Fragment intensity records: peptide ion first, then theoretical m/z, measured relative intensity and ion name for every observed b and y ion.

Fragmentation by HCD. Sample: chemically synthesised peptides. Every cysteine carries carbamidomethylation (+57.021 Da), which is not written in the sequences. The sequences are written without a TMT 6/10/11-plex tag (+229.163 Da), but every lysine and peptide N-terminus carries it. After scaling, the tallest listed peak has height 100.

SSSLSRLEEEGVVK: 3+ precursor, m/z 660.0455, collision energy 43
317.2022 Th, 20 [b1]
376.2757 Th, 100 [y1]
404.2343 Th, 15 [b2]
424.2454 Th, 22 [b6++]
475.3441 Th, 61 [y2]
491.2663 Th, 49 [b3]
545.3087 Th, 13 [b8++]
574.4125 Th, 8 [y3]
604.3503 Th, 46 [b4]
609.8300 Th, 13 [b9++]
631.4340 Th, 39 [y4]
674.3513 Th, 16 [b10++]
691.3824 Th, 19 [b5]
702.8621 Th, 29 [b11++]
744.4352 Th, 2 [y11++]
752.3962 Th, 13 [b12++]
760.4766 Th, 16 [y5]
787.9512 Th, 4 [y12++]
801.9305 Th, 5 [b13++]
831.4672 Th, 19 [y13++]
889.5192 Th, 13 [y6]
1018.5618 Th, 8 [y7]
1131.6459 Th, 4 [y8]
1218.6527 Th, 3 [b9]
1347.6953 Th, 3 [b10]
1404.7168 Th, 4 [b11]

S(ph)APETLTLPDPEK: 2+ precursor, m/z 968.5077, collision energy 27
376.2757 Th, 9 [y1]
397.1686 Th, 13 [b1]
468.2057 Th, 10 [b2]
602.3711 Th, 100 [y3]
694.3010 Th, 4 [b4]
717.3980 Th, 1 [y4]
795.3487 Th, 1 [b5]
814.4508 Th, 30 [y5]
908.4328 Th, 4 [b6]
927.5349 Th, 6 [y6]
1028.5825 Th, 7 [y7]
1122.5646 Th, 6 [b8]
1141.6666 Th, 2 [y8]
1242.7142 Th, 1 [y9]
1334.6443 Th, 17 [b10]
1468.8097 Th, 4 [y11]
1539.8468 Th, 2 [y12]

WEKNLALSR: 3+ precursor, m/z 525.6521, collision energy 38
175.1190 Th, 68 [y1]
262.1510 Th, 9 [y2]
375.2350 Th, 7 [y3]
416.2495 Th, 12 [b1]
446.2722 Th, 16 [y4]
451.7787 Th, 18 [b3++]
508.8001 Th, 75 [b4++]
515.8322 Th, 24 [y7++]
545.2921 Th, 14 [b2]
559.3562 Th, 11 [y5]
565.3422 Th, 69 [b5++]
580.3535 Th, 24 [y8++]
600.8607 Th, 100 [b6++]
657.4027 Th, 29 [b7++]
673.3992 Th, 39 [y6]
700.9188 Th, 39 [b8++]
1016.5930 Th, 1 [b4]
1129.6770 Th, 1 [b5]
1159.6996 Th, 2 [y8]

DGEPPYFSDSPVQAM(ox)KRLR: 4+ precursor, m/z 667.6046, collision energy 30
175.1190 Th, 5 [y1]
345.1971 Th, 3 [b1]
402.2186 Th, 5 [b2]
448.6096 Th, 3 [y9+++]
477.6203 Th, 17 [y10+++]
531.2612 Th, 100 [b3]
544.9733 Th, 4 [y12+++]
574.3502 Th, 1 [y7++]
593.9961 Th, 9 [y13+++]
623.8844 Th, 1 [y8++]
628.3140 Th, 32 [b4]
672.4108 Th, 11 [y9++]
680.7015 Th, 3 [y15+++]
713.0524 Th, 8 [y16+++]
715.9268 Th, 15 [y10++]
773.4402 Th, 7 [y11++]
816.9563 Th, 16 [y12++]
888.4301 Th, 18 [b6]
890.4905 Th, 15 [y13++]
972.0222 Th, 5 [y14++]
1020.5485 Th, 4 [y15++]
1035.4985 Th, 1 [b7]
1237.5575 Th, 2 [b9]

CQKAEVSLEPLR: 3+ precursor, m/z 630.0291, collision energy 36
175.1190 Th, 81 [y1]
288.2030 Th, 5 [y2]
385.2558 Th, 70 [y3]
390.2009 Th, 14 [b1]
438.2623 Th, 19 [b3++]
473.7809 Th, 14 [b4++]
514.2984 Th, 5 [y4]
518.2595 Th, 5 [b2]
538.3022 Th, 51 [b5++]
587.8364 Th, 32 [b6++]
627.3824 Th, 5 [y5]
631.3524 Th, 70 [b7++]
685.9139 Th, 11 [y10++]
687.8944 Th, 38 [b8++]
714.4145 Th, 24 [y6]
749.9432 Th, 8 [y11++]
752.4157 Th, 100 [b9++]
800.9421 Th, 14 [b10++]
813.4828 Th, 24 [y7]
942.5255 Th, 8 [y8]
1013.5626 Th, 16 [y9]
1174.6654 Th, 5 [b6]

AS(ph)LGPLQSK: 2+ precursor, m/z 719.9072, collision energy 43
301.2073 Th, 94 [b1]
376.2757 Th, 100 [y1]
463.3078 Th, 78 [y2]
468.2057 Th, 5 [b2]
591.3663 Th, 41 [y3]
638.3112 Th, 3 [b4]
704.4504 Th, 10 [y4]
801.5032 Th, 27 [y5]
858.5247 Th, 32 [y6]
971.6087 Th, 6 [y7]

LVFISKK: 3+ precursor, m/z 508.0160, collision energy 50
343.2543 Th, 100 [b1]
376.2757 Th, 41 [y1]
410.7865 Th, 2 [y3++]
442.3227 Th, 65 [b2]
467.3285 Th, 3 [y4++]
540.8627 Th, 3 [y5++]
589.3911 Th, 41 [b3]
590.3969 Th, 15 [y6++]
702.4752 Th, 8 [b4]
733.5336 Th, 2 [y2]
789.5072 Th, 4 [b5]
820.5657 Th, 8 [y3]
933.6497 Th, 2 [y4]
1080.7181 Th, 3 [y5]

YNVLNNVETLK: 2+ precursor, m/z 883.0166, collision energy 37
376.2757 Th, 98 [y1]
393.2336 Th, 54 [b1]
489.3598 Th, 37 [y2]
507.2765 Th, 100 [b2]
590.4075 Th, 53 [y3]
606.3448 Th, 96 [b3]
719.4290 Th, 99 [b4]
818.5185 Th, 20 [y5]
833.4719 Th, 39 [b5]
932.5614 Th, 22 [y6]
947.5148 Th, 47 [b6]
1046.6044 Th, 68 [y7]
1159.6884 Th, 34 [y8]
1175.6259 Th, 25 [b8]
1258.7568 Th, 11 [y9]
1276.6735 Th, 15 [b9]
1372.7998 Th, 21 [y10]
1389.7576 Th, 11 [b10]